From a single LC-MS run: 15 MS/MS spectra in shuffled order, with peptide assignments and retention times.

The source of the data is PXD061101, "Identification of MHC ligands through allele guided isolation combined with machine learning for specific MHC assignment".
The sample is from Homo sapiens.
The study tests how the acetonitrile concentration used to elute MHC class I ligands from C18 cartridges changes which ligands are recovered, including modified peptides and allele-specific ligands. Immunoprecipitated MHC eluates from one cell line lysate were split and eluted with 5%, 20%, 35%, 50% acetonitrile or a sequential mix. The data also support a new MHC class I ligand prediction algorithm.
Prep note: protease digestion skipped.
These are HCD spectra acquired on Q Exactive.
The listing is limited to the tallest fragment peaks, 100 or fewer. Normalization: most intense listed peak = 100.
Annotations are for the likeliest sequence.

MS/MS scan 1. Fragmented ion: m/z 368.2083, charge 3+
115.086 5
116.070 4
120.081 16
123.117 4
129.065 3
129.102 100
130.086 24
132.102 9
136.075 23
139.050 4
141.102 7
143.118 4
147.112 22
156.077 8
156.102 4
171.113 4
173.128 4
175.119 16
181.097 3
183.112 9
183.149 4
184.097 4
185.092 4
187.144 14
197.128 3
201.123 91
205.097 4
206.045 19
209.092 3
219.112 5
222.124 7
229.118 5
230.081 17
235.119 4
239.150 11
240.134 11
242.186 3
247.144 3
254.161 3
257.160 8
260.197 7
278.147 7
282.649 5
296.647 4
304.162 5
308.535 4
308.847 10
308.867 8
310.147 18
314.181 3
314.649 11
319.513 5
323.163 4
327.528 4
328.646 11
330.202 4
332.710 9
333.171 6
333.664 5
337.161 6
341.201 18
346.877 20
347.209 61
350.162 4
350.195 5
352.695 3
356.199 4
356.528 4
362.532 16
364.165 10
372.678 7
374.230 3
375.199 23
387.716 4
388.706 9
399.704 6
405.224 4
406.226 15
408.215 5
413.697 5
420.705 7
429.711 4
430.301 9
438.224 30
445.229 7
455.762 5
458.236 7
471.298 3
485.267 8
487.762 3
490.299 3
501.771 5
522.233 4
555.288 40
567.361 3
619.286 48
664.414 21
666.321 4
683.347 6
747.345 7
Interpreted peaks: 147.11 y1, 260.20 y2, 430.30 y4, 567.36 y5, 664.41 y6, 332.71 y6^2+, 406.23 y7^2+, 487.76 y8^2+, 337.16 b5^2+, 372.68 b6^2+, 129.10 y1-H2O, 130.09 y1-NH3, 242.19 y2-H2O, 374.23 y7-CH4SO^2+, 455.76 y8-CH4SO^2+, 328.65 b5-NH3^2+, 364.17 b6-NH3^2+, 413.70 b7-NH3^2+, 346.88 parent-CH4SO^3+, 362.53 parent-NH3^3+, 136.08 Y immonium
Top candidate: KYM[Oxidation]PHAVLK [high, 99%]
tR = 8.6 min

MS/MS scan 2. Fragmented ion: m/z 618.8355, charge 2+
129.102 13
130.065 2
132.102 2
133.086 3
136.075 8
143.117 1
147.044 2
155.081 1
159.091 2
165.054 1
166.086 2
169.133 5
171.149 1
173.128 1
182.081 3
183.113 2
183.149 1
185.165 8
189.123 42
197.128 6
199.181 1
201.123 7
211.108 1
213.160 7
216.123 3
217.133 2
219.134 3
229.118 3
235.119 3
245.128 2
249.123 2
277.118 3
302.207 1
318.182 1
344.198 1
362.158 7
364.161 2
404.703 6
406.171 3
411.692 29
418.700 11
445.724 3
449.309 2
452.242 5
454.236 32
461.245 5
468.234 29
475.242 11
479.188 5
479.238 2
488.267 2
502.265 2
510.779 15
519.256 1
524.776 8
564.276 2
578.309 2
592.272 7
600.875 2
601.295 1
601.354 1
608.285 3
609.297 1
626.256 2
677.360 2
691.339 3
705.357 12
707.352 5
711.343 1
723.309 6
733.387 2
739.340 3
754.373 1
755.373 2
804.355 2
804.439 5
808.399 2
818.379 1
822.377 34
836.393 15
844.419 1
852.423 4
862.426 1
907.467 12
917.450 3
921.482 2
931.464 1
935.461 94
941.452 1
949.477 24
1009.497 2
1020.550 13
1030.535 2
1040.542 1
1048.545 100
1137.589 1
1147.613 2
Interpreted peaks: 189.12 y2, 302.21 y3, 1040.54 y9, 1137.59 y10, 197.13 b2, 344.20 b3, 578.31 b5, 707.35 b6, 822.38 b7, 411.69 b7^2+, 935.46 b8, 468.23 b8^2+, 1048.55 b9, 524.78 b9^2+, 1147.61 b10, 917.45 b8-H2O, 1030.54 b9-H2O, 169.13 a2, 907.47 a8, 1020.55 a9, 185.17 int LV-CO, 201.12 int DI-CO, 213.16 int LV, 217.13 int PF-CO, 229.12 int DI, 235.12 int PH, 245.13 int PF, 364.16 int PHE, 479.19 int PHED, 479.24 int PFPH, 592.27 int PHEDI, 608.29 int PFPHE, 705.36 int PHEDIL, 723.31 int PFPHED
Top candidate: VPFPHEDILVA [high, 99%]
tR = 70.5 min

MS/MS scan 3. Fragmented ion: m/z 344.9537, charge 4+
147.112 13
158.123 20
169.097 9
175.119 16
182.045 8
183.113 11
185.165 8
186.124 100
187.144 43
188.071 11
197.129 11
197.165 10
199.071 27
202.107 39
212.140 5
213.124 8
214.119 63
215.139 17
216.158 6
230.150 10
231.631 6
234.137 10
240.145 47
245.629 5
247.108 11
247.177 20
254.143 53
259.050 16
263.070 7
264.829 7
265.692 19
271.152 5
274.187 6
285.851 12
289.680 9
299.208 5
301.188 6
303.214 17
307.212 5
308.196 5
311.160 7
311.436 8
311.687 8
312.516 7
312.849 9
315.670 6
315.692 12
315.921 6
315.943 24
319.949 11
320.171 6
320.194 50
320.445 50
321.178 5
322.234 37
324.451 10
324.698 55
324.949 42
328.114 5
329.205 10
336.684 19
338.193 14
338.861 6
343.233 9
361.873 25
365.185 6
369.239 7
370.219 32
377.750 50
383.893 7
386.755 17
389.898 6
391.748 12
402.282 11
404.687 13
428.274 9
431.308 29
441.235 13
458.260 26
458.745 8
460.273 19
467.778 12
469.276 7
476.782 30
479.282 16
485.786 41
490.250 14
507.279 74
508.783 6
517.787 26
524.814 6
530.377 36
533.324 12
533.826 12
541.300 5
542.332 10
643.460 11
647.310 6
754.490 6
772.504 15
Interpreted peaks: 147.11 y1, 303.21 y2, 431.31 y3, 216.16 y3^2+, 530.38 y4, 265.69 y4^2+, 643.46 y5, 322.23 y5^2+, 772.50 y6, 386.76 y6^2+, 460.27 y7^2+, 517.79 y8^2+, 230.15 b2, 343.23 b3, 458.26 b4, 754.49 y6-H2O, 377.75 y6-H2O^2+, 428.27 y7-CH4SO^2+, 485.79 y8-CH4SO^2+, 508.78 y8-H2O^2+, 212.14 b2-H2O, 213.12 b2-NH3, 441.24 b4-NH3, 541.30 b5-CH4SO
Top candidate: KTIDM[Oxidation]ELVKRK [high, 99%]
tR = 10.5 min

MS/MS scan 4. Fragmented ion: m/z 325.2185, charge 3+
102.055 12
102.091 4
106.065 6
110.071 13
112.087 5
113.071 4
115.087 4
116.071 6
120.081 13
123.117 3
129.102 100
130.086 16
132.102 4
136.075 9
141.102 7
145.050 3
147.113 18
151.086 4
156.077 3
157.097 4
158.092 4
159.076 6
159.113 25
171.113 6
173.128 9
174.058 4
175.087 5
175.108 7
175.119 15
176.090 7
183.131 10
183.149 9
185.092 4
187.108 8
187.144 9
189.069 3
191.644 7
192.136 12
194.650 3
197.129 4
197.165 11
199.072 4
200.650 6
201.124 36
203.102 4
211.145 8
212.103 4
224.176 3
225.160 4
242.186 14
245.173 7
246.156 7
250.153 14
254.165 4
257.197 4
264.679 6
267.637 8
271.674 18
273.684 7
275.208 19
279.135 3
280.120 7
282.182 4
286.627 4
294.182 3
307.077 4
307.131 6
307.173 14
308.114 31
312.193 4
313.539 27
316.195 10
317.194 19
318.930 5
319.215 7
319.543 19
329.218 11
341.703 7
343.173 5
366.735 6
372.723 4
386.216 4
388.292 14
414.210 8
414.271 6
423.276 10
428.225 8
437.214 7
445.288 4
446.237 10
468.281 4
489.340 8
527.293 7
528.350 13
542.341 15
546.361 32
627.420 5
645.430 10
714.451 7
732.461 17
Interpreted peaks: 147.11 y1, 275.21 y2, 388.29 y3, 194.65 y3^2+, 489.34 y4, 245.17 y4^2+, 546.36 y5, 273.68 y5^2+, 645.43 y6, 732.46 y7, 366.74 y7^2+, 423.28 y8^2+, 242.19 b2, 329.22 b3, 414.27 b8^2+, 129.10 y1-H2O, 130.09 y1-NH3, 257.20 y2-H2O, 528.35 y5-H2O, 264.68 y5-H2O^2+, 627.42 y6-H2O, 714.45 y7-H2O, 224.18 b2-H2O, 225.16 b2-NH3, 312.19 b3-NH3, 468.28 b5-NH3, 319.22 parent-H2O^3+, 319.54 parent-NH3^3+
Top candidate: KLSVGTLKK [high, 99%]
tR = 10.6 min

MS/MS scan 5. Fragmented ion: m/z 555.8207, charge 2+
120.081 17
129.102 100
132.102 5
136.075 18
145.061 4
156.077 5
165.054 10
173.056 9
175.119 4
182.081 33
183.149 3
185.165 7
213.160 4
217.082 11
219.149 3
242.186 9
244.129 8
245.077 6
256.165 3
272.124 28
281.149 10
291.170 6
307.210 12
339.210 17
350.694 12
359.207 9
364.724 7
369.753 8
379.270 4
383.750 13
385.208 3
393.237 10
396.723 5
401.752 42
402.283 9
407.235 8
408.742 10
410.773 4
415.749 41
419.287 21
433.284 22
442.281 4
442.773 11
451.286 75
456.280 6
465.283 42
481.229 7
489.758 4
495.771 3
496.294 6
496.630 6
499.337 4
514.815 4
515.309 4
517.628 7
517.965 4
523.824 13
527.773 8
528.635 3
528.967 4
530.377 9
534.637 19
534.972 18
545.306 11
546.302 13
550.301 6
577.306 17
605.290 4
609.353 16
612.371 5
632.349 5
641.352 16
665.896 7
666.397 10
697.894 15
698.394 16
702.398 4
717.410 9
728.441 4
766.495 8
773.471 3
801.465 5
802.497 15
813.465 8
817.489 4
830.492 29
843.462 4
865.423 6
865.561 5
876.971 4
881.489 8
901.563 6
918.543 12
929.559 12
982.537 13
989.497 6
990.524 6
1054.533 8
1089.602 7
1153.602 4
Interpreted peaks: 182.08 y1, 281.15 y2, 881.49 y7, 982.54 y8, 499.34 b4, 717.41 b6, 359.21 b6^2+, 830.49 b7, 415.75 b7^2+, 929.56 b8, 465.28 b8^2+, 817.49 y7-CH4SO, 918.54 y8-CH4SO, 350.69 b6-NH3^2+, 766.50 b7-CH4SO, 813.47 b7-NH3, 407.24 b7-NH3^2+, 865.56 b8-CH4SO, 456.28 b8-H2O^2+, 802.50 a7, 901.56 a8, 523.82 parent-CH4SO^2+, 136.08 Y immonium
Top candidate: KTLRAM[Oxidation]LVY [high, 99%]
tR = 32.1 min

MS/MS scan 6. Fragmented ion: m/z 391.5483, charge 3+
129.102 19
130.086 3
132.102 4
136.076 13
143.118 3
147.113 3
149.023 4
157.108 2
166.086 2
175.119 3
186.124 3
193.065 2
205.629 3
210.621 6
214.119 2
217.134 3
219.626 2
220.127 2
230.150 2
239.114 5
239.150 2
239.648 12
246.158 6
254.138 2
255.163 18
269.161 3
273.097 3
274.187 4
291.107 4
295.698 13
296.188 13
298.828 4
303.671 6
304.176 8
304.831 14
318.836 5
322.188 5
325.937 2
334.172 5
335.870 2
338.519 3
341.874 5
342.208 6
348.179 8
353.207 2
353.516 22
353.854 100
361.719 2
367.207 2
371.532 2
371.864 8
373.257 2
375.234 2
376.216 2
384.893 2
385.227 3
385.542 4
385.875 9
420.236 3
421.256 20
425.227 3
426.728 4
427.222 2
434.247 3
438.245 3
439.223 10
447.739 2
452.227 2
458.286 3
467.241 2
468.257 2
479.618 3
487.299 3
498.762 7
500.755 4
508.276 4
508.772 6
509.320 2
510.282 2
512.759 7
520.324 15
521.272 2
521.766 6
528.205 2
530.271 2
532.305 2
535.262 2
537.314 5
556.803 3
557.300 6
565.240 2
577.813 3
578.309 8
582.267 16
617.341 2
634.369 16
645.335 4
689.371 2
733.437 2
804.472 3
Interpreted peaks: 132.10 y1, 296.19 y4^2+, 508.77 y7^2+, 304.18 b2, 467.24 b3, 582.27 b4, 447.74 b6^2+, 521.27 b7^2+, 689.37 y5-NH3, 426.73 y6-NH3^2+, 565.24 b4-NH3, 439.22 b6-NH3^2+, 512.76 b7-NH3^2+, 385.54 parent-H2O^3+, 385.88 parent-NH3^3+, 136.08 Y immonium
Top candidate: RFYDRRFL [high, 99%]
Probably co-isolated: HTKAVNVVRF/3 at m/z 390.90, with 166.09 y1, 239.11 b2, 322.19 y2, 367.21 b3, 421.26 y3, 438.25 b4, 520.32 y4, 537.31 b5, 634.37 y5, 733.44 y6, 804.47 y7
tR = 21.9 min

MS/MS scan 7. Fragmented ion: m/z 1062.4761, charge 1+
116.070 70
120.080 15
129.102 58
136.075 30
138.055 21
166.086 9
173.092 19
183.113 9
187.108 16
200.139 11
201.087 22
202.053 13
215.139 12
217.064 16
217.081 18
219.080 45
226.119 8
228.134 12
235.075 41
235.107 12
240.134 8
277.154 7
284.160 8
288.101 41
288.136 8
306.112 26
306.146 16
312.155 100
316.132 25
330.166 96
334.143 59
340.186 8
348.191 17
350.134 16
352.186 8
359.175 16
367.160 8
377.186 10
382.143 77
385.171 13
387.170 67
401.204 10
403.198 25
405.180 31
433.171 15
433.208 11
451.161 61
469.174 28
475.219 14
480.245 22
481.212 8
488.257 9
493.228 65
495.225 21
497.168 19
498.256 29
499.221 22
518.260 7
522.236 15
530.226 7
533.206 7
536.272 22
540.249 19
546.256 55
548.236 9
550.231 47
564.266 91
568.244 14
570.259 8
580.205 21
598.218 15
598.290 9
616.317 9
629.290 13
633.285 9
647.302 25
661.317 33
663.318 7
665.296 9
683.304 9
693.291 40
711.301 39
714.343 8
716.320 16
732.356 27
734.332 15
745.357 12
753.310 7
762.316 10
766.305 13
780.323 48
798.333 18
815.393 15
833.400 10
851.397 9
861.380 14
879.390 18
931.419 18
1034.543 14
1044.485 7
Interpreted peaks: 166.09 y1, 352.19 y3, 499.22 y4, 570.26 y5, 217.08 b2, 330.17 b3, 493.23 b4, 564.27 b5, 711.30 b6, 798.33 b7, 481.21 y4-H2O, 475.22 b4-H2O, 546.26 b5-H2O, 647.30 b6-CH4SO, 693.29 b6-H2O, 734.33 b7-CH4SO, 780.32 b7-H2O, 833.40 b8-CH4SO, 879.39 b8-H2O, 536.27 a5, 683.30 a6, 288.10 int AM[Oxidation]S-H2O, 306.11 int AM[Oxidation]S, 316.13 int M[Oxidation]SV-H2O, 334.14 int M[Oxidation]SV, 348.19 int IYA, 382.14 int YAM[Oxidation], 405.18 int AM[Oxidation]SV, 469.17 int YAM[Oxidation]S, 495.23 int IYAM[Oxidation], 120.08 F immonium, 136.08 Y immonium
Top candidate: DTIYAM[Oxidation]SVF [high, 99%]
tR = 68.8 min

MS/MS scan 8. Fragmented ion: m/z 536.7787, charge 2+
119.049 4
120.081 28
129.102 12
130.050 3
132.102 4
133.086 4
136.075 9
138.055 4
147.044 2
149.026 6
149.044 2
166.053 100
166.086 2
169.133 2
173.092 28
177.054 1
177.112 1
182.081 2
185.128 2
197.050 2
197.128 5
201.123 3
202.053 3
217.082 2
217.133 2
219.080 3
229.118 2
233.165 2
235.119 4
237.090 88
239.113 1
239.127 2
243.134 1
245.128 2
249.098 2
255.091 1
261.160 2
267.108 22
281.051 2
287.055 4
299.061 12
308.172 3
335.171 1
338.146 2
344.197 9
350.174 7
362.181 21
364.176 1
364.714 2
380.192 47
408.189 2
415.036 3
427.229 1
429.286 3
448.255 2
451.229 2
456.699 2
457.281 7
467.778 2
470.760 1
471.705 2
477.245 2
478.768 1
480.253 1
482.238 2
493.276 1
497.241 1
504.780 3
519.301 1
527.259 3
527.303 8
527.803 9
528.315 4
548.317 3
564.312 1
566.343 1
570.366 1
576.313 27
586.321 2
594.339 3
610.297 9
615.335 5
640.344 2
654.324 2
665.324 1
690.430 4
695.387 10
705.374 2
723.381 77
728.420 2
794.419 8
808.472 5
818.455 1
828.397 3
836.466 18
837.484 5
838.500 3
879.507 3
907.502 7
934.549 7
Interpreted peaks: 166.05 y1, 237.09 y2, 350.17 y3, 497.24 y4, 267.11 b2, 380.19 b3, 477.25 b4, 239.13 b4^2+, 576.31 b5, 723.38 b6, 836.47 b7, 907.50 b8, 173.09 y2-CH4SO, 219.08 y2-H2O, 249.10 b2-H2O, 362.18 b3-H2O, 705.37 b6-H2O, 818.46 b7-H2O, 239.11 a2, 548.32 a5, 695.39 a6, 808.47 a7, 879.51 a8, 504.78 parent-CH4SO^2+, 169.13 int PV-CO, 185.13 int IA, 197.13 int PV, 233.17 int FI-CO, 243.13 int EI, 261.16 int FI, 344.20 int PVF, 457.28 int IPVF, 528.32 int PVFIA, 120.08 F immonium
Top candidate: HEIPVFIAM[Oxidation] [high, 99%]
tR = 59.8 min

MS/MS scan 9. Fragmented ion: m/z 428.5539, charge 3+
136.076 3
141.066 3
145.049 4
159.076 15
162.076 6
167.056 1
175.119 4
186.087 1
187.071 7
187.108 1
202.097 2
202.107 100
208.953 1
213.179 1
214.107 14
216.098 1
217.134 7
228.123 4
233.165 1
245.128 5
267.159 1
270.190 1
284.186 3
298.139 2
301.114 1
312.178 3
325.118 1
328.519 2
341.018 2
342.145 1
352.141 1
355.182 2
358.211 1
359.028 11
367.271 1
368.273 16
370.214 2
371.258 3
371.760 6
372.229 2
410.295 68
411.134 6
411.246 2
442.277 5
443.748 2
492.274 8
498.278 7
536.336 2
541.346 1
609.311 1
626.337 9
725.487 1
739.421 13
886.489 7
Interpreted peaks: 175.12 y1, 312.18 y2, 411.25 y3, 498.28 y4, 626.34 y5, 739.42 y6, 370.21 y6^2+, 886.49 y7, 443.75 y7^2+, 492.27 y8^2+, 328.52 y8^3+, 187.07 b2, 301.11 b3, 609.31 y5-NH3, 159.08 a2, 358.21 int PFL
Top candidate: DANPFLQSVHR [high, 99%]
tR = 41.5 min

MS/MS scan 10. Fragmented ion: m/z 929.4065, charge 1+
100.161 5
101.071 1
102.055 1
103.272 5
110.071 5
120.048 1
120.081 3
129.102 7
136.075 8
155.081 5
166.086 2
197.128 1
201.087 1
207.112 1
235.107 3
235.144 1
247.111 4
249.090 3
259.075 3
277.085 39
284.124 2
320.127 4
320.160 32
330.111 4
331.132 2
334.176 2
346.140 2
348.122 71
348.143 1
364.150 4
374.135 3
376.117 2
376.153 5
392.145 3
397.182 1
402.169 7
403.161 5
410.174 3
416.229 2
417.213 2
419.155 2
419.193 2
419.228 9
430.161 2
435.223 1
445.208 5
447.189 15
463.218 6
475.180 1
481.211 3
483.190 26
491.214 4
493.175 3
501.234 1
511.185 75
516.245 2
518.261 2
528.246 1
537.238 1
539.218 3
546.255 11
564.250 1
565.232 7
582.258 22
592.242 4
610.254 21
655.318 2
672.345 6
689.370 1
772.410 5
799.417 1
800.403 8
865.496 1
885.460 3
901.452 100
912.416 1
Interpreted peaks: 166.09 y1, 320.16 y3, 419.23 y4, 277.09 b2, 348.12 b3, 511.19 b4, 610.25 b5, 284.12 b3-CH4SO, 447.19 b4-CH4SO, 493.18 b4-H2O, 546.26 b5-CH4SO, 592.24 b5-H2O, 120.05 a1, 249.09 a2, 320.13 a3, 483.19 a4, 582.26 a5, 155.08 int PG, 197.13 int VP, 201.09 int EA, 207.11 int AY-CO, 235.11 int AY, 334.18 int AYV, 346.14 int EAY-H2O, 364.15 int EAY, 417.21 int YVPG, 463.22 int EAYV, 102.06 E immonium, 120.08 F immonium, 136.08 Y immonium
Top candidate: M[Oxidation]EAYVPGF [high, 99%]
tR = 62.2 min

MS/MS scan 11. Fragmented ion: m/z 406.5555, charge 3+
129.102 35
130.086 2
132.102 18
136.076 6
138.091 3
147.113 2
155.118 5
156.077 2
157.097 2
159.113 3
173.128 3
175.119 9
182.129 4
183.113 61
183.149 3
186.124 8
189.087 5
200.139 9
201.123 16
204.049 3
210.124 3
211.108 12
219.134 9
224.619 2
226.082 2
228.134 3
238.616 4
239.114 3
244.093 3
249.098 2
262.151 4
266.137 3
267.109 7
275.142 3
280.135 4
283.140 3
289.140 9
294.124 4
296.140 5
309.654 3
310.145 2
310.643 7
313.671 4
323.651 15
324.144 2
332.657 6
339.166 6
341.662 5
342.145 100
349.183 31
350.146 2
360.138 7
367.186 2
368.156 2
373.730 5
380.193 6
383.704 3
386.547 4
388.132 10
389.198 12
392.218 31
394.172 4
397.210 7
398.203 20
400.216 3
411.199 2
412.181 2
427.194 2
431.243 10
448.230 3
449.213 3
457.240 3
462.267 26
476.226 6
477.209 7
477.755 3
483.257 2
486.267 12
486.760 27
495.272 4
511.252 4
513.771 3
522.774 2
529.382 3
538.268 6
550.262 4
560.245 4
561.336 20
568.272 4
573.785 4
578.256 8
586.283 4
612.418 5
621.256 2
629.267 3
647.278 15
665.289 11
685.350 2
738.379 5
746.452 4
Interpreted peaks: 175.12 y1, 262.15 y2, 349.18 y3, 462.27 y4, 561.34 y5, 746.45 y7, 373.73 y7^2+, 431.24 y8^2+, 495.27 y9^2+, 486.27 y9-H2O^2+, 486.76 y9-NH3^2+, 211.11 b2-H2O, 339.17 b3-H2O, 738.38 b7-H2O, 201.12 a2, 400.22 int DGKV
Top candidate: EVQDGKVISSR [high, 99%]
tR = 10.1 min

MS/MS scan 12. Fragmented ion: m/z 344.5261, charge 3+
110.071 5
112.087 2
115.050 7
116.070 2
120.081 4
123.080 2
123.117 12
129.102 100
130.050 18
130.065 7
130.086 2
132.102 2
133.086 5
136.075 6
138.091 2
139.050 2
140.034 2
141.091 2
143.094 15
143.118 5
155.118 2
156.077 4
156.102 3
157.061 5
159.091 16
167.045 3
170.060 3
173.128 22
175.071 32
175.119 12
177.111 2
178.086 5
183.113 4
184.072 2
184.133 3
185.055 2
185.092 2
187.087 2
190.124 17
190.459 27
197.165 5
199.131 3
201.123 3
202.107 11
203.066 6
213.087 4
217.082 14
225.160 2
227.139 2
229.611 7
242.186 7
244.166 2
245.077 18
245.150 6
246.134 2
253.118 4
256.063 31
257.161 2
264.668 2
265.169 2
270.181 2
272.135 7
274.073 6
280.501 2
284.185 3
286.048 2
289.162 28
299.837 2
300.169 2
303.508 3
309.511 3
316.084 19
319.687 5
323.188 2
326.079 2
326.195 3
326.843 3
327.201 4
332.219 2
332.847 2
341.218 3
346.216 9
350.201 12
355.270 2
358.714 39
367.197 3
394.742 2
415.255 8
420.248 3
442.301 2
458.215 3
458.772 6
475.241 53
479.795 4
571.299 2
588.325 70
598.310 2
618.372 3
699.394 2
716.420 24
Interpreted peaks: 175.12 y1, 289.16 y2, 475.24 y3, 588.33 y4, 716.42 y5, 358.71 y5^2+, 415.26 y6^2+, 458.77 y7^2+, 203.07 b2, 272.14 y2-NH3, 458.22 y3-NH3, 229.61 y3-NH3^2+, 571.30 y4-NH3, 699.39 y5-NH3, 350.20 y5-NH3^2+, 185.06 b2-H2O, 175.07 a2, 355.27 int IKI, 442.30 int SIKI, 112.09 R-NH3 immonium, 159.09 W immonium
Top candidate: DSIKIWNR [high, 99%]
tR = 34.9 min

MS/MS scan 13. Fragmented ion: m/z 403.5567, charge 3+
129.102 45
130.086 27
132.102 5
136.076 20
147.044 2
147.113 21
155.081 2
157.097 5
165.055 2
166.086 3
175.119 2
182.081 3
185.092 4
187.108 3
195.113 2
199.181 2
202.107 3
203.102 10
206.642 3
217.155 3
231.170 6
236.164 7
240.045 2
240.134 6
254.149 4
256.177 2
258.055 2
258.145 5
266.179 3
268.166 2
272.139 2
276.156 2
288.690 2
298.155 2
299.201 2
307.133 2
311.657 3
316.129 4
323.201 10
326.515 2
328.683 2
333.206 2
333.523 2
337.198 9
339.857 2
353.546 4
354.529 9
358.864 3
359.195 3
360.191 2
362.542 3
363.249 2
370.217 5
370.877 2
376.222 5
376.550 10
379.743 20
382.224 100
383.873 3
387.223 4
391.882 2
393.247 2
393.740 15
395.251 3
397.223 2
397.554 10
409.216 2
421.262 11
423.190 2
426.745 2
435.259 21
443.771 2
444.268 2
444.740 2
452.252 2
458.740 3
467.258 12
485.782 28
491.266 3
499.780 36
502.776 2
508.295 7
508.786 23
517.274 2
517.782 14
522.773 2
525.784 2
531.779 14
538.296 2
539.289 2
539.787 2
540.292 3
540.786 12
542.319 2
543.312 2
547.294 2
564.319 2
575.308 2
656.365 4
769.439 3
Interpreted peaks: 147.11 y1, 276.16 y2, 423.19 y3, 256.18 b2, 206.64 b3^2+, 337.20 b5^2+, 393.74 b6^2+, 467.26 b7^2+, 531.78 b8^2+, 129.10 y1-H2O, 130.09 y1-NH3, 258.15 y2-H2O, 359.20 y3-CH4SO, 395.25 b3-NH3, 542.32 b4-NH3, 656.37 b5-NH3, 328.68 b5-NH3^2+, 769.44 b6-NH3, 458.74 b7-NH3^2+, 522.77 b8-H2O^2+, 382.22 parent-CH4SO^3+, 397.55 parent-H2O^3+
Top candidate: RVRFNLM[Oxidation]EK [high, 99%]
tR = 17.1 min

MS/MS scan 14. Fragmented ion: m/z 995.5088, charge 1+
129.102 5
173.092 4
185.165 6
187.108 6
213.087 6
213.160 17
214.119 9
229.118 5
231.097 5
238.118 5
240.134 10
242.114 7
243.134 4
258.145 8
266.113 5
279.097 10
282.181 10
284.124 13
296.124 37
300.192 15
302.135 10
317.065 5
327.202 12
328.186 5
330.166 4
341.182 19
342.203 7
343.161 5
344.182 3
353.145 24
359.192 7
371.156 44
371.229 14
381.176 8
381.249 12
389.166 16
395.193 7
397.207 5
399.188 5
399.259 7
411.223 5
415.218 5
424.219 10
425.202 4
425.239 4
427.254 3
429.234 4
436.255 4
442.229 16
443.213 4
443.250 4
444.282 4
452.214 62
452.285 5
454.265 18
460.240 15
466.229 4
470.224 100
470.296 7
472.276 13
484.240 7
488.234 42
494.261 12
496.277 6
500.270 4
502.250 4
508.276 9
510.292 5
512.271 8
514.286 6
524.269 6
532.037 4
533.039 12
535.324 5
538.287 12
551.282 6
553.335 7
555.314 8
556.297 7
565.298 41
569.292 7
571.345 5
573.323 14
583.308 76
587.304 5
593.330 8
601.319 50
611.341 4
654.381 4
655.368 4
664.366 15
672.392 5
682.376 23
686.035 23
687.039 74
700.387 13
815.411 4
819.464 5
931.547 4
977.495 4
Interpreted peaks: 296.12 y2, 395.19 y3, 508.28 y4, 231.10 b2, 302.14 b3, 389.17 b4, 488.23 b5, 601.32 b6, 700.39 b7, 371.16 b4-H2O, 470.22 b5-H2O, 583.31 b6-H2O, 682.38 b7-H2O, 460.24 a5, 573.32 a6, 672.39 a7, 977.50 parent-H2O, 240.13 int ASV-H2O, 258.15 int ASV, 282.18 int SVL-H2O, 300.19 int SVL, 327.20 int LVN, 359.19 int TASV, 371.23 int ASVL, 399.26 int SVLV
Top candidate: ETASVLVNY [high, 99%]
tR = 53.6 min

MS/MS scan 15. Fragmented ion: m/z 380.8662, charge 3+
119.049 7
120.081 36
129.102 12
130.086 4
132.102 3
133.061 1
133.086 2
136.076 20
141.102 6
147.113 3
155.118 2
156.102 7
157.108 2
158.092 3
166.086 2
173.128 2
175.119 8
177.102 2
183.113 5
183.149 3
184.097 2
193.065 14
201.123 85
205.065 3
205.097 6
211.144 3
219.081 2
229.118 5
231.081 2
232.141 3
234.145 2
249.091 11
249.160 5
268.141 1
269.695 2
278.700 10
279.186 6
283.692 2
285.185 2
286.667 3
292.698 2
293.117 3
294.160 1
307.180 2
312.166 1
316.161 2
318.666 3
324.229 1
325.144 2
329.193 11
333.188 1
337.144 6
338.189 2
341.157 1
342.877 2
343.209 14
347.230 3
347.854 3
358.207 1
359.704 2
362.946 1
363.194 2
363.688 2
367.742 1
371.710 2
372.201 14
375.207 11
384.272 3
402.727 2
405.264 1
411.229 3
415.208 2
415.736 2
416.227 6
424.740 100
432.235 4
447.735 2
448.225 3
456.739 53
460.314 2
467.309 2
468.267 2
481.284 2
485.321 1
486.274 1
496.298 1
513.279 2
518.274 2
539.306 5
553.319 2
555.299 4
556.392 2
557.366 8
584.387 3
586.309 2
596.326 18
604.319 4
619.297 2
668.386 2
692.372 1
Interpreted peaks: 175.12 y1, 232.14 y2, 333.19 y3, 318.67 y5^2+, 375.21 y6^2+, 456.74 y7^2+, 513.28 y8^2+, 229.12 b2, 157.11 y1-H2O, 158.09 y1-NH3, 316.16 y3-NH3, 416.23 y4-CH4SO, 619.30 y5-NH3, 286.67 y5-CH4SO^2+, 343.21 y6-CH4SO^2+, 424.74 y7-CH4SO^2+, 447.74 y7-H2O^2+, 448.23 y7-NH3^2+, 481.28 y8-CH4SO^2+, 201.12 a2, 518.27 int LRM[Oxidation]T, 136.08 Y immonium
Top candidate: DIYLRM[Oxidation]TGR [high, 99%]
tR = 21.7 min